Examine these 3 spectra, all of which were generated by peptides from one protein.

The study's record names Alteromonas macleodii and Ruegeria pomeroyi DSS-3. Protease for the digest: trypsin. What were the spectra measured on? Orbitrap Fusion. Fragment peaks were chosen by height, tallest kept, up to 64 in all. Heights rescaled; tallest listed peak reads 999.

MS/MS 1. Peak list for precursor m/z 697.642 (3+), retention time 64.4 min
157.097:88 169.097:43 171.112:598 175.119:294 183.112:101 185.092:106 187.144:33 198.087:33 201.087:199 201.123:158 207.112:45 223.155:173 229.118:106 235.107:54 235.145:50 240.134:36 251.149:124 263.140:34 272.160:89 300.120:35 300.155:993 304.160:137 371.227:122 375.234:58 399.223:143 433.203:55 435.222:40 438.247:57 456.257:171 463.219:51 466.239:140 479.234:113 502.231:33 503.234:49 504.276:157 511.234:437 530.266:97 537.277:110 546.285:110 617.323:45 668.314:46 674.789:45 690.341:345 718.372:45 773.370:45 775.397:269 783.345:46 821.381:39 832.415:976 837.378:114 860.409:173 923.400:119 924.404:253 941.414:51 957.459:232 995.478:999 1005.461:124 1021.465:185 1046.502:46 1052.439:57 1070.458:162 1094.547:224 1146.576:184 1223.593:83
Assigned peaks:
m/z 175.119: y1
m/z 375.234: y3
m/z 504.276: y4
m/z 690.341: y6
m/z 837.378: y7
m/z 924.404: y8
m/z 1021.465: y9
m/z 511.234: y9(2+)
m/z 466.239: b5
m/z 537.277: b6
m/z 668.314: b7
m/z 783.345: b8
m/z 941.414: b10
m/z 1070.458: b11
m/z 860.409: y8-CH4SO
m/z 957.459: y9-CH4SO
m/z 479.234: y9-CH4SO(2+)
m/z 502.231: y9-H2O(2+)
m/z 198.087: b3-H2O
m/z 923.400: b10-H2O
m/z 1052.439: b11-H2O
m/z 438.247: a5
m/z 272.160: internal SAL
ID: GSALHAMN[Deamidated]GTEPSM[Oxidation]GEESIR [almost certain, 99%]

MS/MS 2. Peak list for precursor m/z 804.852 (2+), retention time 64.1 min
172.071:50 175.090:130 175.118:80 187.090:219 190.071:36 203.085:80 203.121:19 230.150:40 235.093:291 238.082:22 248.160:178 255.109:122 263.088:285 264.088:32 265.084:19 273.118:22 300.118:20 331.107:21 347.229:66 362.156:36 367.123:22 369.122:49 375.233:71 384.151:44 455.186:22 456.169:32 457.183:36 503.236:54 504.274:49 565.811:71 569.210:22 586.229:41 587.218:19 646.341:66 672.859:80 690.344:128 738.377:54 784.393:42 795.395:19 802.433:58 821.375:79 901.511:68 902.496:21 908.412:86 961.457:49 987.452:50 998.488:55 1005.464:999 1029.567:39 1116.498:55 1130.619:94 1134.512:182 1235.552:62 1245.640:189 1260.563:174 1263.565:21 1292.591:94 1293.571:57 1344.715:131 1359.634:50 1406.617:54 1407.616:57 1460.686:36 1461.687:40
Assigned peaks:
m/z 175.118: y1
m/z 375.233: y3
m/z 504.274: y4
m/z 690.344: y6
m/z 821.375: y7
m/z 908.412: y8
m/z 1005.464: y9
m/z 503.236: y9(2+)
m/z 1134.512: y10
m/z 1235.552: y11
m/z 1406.617: y13
m/z 203.085: b2
m/z 987.452: y9-H2O
m/z 1116.498: y10-H2O
m/z 457.183: b5-H2O
m/z 586.229: b6-H2O
m/z 587.218: b6-NH3
m/z 175.090: a2
m/z 172.071: internal NG
m/z 255.109: internal NGT-H2O
m/z 273.118: internal NGT
m/z 1407.616: y13 M+1
ID: AMNGTEPSMGEESIR [almost certain, 99%]

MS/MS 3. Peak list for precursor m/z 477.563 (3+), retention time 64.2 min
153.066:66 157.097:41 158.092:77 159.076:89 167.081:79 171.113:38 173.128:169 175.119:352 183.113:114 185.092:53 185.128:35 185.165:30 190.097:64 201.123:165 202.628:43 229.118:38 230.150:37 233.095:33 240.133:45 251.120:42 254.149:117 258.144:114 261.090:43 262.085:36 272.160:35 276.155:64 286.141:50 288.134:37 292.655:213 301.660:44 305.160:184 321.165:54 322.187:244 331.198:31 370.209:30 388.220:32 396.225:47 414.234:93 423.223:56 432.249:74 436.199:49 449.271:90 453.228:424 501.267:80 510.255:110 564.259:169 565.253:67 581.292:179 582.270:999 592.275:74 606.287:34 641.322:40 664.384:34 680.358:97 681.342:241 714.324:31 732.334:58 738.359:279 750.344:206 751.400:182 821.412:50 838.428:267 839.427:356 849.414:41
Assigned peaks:
m/z 175.119: y1
m/z 322.187: y2
m/z 453.228: y3
m/z 582.270: y4
m/z 681.342: y5
m/z 738.359: y6
m/z 230.150: b2
m/z 331.198: b3
m/z 432.249: b4
m/z 592.275: b5
m/z 750.344: b7
m/z 849.414: b8
m/z 158.092: y1-NH3
m/z 305.160: y2-NH3
m/z 436.199: y3-NH3
m/z 564.259: y4-H2O
m/z 157.097: b3-H2O(2+)
m/z 414.234: b4-H2O
m/z 732.334: b7-H2O
m/z 821.412: a8
m/z 159.076: internal TG
m/z 201.123: internal VE-CO
m/z 229.118: internal VE
m/z 233.095: internal EM-CO
m/z 240.133: internal TGV-H2O
m/z 258.144: internal TGV
m/z 261.090: internal EM
m/z 262.085: internal TC[Carbamidomethyl]
m/z 286.141: internal GVE
ID: KTTTC[Carbamidomethyl]TGVEMFR [almost certain, 99%]

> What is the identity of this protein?
Elongation factor Tu (tuf1, Q5LMR5, Ruegeria pomeroyi).

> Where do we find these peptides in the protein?
GSALHAMNGTEPSMGEESIR (168-187), AMNGTEPSMGEESIR (173-187), KTTTCTGVEMFR (249-260).

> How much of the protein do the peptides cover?
Of the 391 residues in the protein, the peptides cover 32, or 8%.